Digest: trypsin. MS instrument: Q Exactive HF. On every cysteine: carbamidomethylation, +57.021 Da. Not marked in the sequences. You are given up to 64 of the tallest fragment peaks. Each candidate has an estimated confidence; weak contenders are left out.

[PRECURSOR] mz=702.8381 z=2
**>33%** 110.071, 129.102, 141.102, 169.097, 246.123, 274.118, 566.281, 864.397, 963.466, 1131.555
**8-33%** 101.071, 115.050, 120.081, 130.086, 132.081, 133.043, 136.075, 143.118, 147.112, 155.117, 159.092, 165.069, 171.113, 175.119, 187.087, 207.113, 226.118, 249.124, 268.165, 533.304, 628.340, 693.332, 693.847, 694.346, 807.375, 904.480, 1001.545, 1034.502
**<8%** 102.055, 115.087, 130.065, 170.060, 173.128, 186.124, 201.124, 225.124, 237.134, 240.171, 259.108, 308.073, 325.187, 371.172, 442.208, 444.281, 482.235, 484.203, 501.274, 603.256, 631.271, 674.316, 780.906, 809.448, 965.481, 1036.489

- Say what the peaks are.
  y1 at 175.119, y5 at 533.304, y6 at 693.332, y7 at 807.375, y8 at 864.397, y9 at 963.466, y9(2+) at 482.235, y10 at 1034.502, y11 at 1131.555, y11(2+) at 566.281, b2 at 274.118, b3 at 371.172, b4 at 442.208, a2 at 246.123, PA-CO internal at 141.102, AV-CO internal at 143.118, PA internal at 169.097, AV internal at 171.113, PAV internal at 268.165, PAVG internal at 325.187, imm(C(cam)) at 133.043, imm(W) at 159.092

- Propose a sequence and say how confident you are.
  SWPAVGNCSSALR
Confidence in the match: 99%